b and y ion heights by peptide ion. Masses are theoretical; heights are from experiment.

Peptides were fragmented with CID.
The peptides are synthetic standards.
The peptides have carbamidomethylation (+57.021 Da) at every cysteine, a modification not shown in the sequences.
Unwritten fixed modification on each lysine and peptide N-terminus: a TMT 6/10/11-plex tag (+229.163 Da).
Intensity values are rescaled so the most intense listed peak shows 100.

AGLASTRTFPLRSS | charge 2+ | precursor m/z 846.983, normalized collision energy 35
301.207:12 <b1+>
349.183:3 <y3+>
358.229:16 <b2+>
443.769:18 <b7++>
462.267:1 <y4+>
471.313:30 <b3+>
494.293:3 <b8++>
532.796:3 <y9++>
542.350:34 <b4+>
559.320:33 <y5+>
567.827:9 <b9++>
576.312:1 <y10++>
611.831:7 <y11++>
616.353:10 <b10++>
629.382:21 <b5+>
668.373:10 <y12++>
672.896:16 <b11++>
696.883:7 <y13++>
706.388:19 <y6+>
730.430:67 <b6+>
750.946:90 <b12++>
794.462:100 <b13++>
807.436:60 <y7+>
886.531:18 <b7+>
963.537:3 <y8+>
987.578:10 <b8+>
1064.585:4 <y9+>
1134.647:31 <b9+>
1151.617:4 <y10+>
1222.654:6 <y11+>
1231.700:3 <b10+>
1335.738:1 <y12+>
1344.784:7 <b11+>
1392.759:3 <y13+>
1500.885:4 <b12+>

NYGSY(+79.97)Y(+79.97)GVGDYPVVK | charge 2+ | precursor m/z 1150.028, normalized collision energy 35
376.276:26 <y1+>
475.344:16 <y2+>
503.792:3 <y7++>
507.276:14 <b2+>
564.298:4 <b3+>
574.413:3 <y3+>
671.465:41 <y4+>
703.352:14 <y10++>
824.867:5 <y11++>
834.529:100 <y5+>
868.383:5 <y12++>
894.360:2 <b5+>
896.893:8 <y13++>
949.556:24 <y6+>
978.425:8 <y14++>
1006.577:39 <y7+>
1105.646:44 <y8+>
1162.667:10 <y9+>
1194.411:16 <b7+>
1293.479:7 <b8+>
1350.501:11 <b9+>
1405.697:4 <y10+>
1465.528:55 <b10+>
1628.591:22 <b11+>
1648.726:6 <y11+>
1725.644:5 <b12+>
1735.758:2 <y12+>
1792.780:10 <y13+>
1824.712:13 <b13+>
1923.781:25 <b14+>
1955.843:3 <y14+>

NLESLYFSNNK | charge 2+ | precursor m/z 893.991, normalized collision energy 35
344.213:40 <b1+>
376.276:17 <y1+>
457.297:34 <b2+>
490.319:18 <y2+>
586.340:82 <b3+>
604.362:23 <y3+>
673.372:70 <b4+>
691.394:73 <y4+>
786.456:69 <b5+>
838.462:91 <y5+>
949.519:74 <b6+>
1001.525:100 <y6+>
1096.588:40 <b7+>
1114.609:32 <y7+>
1183.620:18 <b8+>
1201.641:83 <y8+>
1297.663:11 <b9+>
1330.684:37 <y9+>
1411.706:10 <b10+>
1443.768:20 <y10+>

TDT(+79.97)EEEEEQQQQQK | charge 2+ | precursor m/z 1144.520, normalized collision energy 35
331.218:3 <b1+>
376.276:31 <y1+>
446.245:56 <b2+>
504.334:21 <y2+>
573.309:2 <y7++>
627.259:6 <b3+>
632.393:44 <y3+>
637.831:5 <y8++>
702.352:11 <y9++>
756.301:18 <b4+>
760.451:42 <y4+>
831.394:2 <y11++>
885.344:26 <b5+>
888.510:56 <y5+>
921.901:4 <y12++>
1014.387:34 <b6+>
1016.569:100 <y6+>
1145.611:5 <y7+>
1272.472:39 <b8+>
1274.654:67 <y8+>
1400.530:19 <b9+>
1403.696:57 <y9+>
1528.589:20 <b10+>
1532.739:53 <y10+>
1656.648:14 <b11+>
1661.782:79 <y11+>
1784.706:6 <b12+>
1842.796:18 <y12+>
1912.765:13 <b13+>
1957.823:1 <y13+>

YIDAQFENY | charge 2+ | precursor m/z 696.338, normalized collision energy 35
296.124:19 <y2+>
393.234:6 <b1+>
425.167:8 <y3+>
506.318:12 <b2+>
572.235:21 <y4+>
621.345:18 <b3+>
771.331:2 <y6+>
820.440:100 <b5+>
886.358:4 <y7+>
967.509:51 <b6+>
999.442:1 <y8+>
1096.551:59 <b7+>
1210.594:5 <b8+>

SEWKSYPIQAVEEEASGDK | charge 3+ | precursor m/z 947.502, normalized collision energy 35
376.276:41 <y1+>
446.245:6 <b2+>
491.303:9 <y2+>
495.295:6 <b4++>
538.811:14 <b5++>
547.264:1 <y8++>
548.324:28 <y3+>
620.342:34 <b6++>
632.324:4 <b3+>
635.356:53 <y4+>
668.869:15 <b7++>
696.346:2 <y11++>
706.393:50 <y5+>
725.411:29 <b8++>
752.888:3 <y12++>
789.440:66 <b9++>
801.415:9 <y13++>
824.959:100 <b10++>
835.436:23 <y6+>
874.493:82 <b11++>
882.946:6 <y14++>
926.462:28 <y15++>
939.014:28 <b12++>
964.478:20 <y7+>
989.582:9 <b4+>
1003.535:57 <b13++>
1068.057:54 <b14++>
1076.614:10 <b5+>
1093.521:43 <y8+>
1103.575:40 <b15++>
1105.091:9 <y16++>
1147.091:50 <b16++>
1175.602:13 <b17++>
1192.589:27 <y9+>
1198.131:9 <y17++>
1233.115:71 <b18++>
1239.677:29 <b6+>
1262.652:6 <y18++>
1263.627:24 <y10+>
1391.685:11 <y11+>
1449.814:10 <b8+>
1504.769:2 <y12+>
1577.873:3 <b9+>
1601.822:18 <y13+>
1648.910:3 <b10+>
1851.917:1 <y15+>

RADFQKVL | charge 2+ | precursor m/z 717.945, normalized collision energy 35
231.170:1 <y2+>
386.271:14 <b1+>
457.308:7 <b2+>
489.795:2 <y6++>
525.313:2 <y7++>
572.335:94 <b3+>
588.428:23 <y3+>
602.864:44 <b6++>
652.398:83 <b7++>
847.462:8 <b5+>
863.555:100 <y5+>
978.582:8 <y6+>
1049.619:19 <y7+>
1204.720:3 <b6+>

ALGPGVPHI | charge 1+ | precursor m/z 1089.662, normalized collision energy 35
366.214:5 <y3+>
414.291:6 <b2+>
471.313:10 <b3+>
568.366:2 <b4+>
619.356:7 <y6+>
625.387:30 <b5+>
676.378:8 <y7+>
724.456:100 <b6+>
789.462:7 <y8+>
958.567:18 <b8+>

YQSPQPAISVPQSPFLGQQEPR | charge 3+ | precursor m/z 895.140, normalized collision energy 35
272.172:2 <y2+>
357.680:2 <y6++>
393.234:2 <b1+>
401.214:2 <y3+>
414.222:2 <y7++>
487.756:9 <y8++>
521.292:4 <b2+>
529.273:4 <y4+>
536.283:5 <y9++>
579.799:3 <y10++>
608.324:7 <b3+>
643.828:3 <y11++>
657.331:6 <y5+>
692.354:100 <y12++>
705.377:6 <b4+>
714.353:17 <y6+>
741.889:11 <y13++>
785.405:10 <y14++>
827.437:11 <y7+>
833.435:45 <b5+>
841.947:15 <y15++>
877.465:28 <y16++>
925.992:4 <y17++>
930.488:4 <b6+>
974.505:4 <y8+>
990.021:4 <y18++>
1001.525:12 <b7+>
1038.547:6 <y19++>
1071.558:19 <y9+>
1082.063:4 <y20++>
1114.609:11 <b8+>
1146.093:3 <y21++>
1158.590:7 <y10+>
1201.641:5 <b9+>
1286.649:2 <y11+>
1300.710:46 <b10+>
1383.702:60 <y12+>
1482.770:1 <y13+>
1525.821:1 <b12+>
1569.802:2 <y14+>
1612.853:2 <b13+>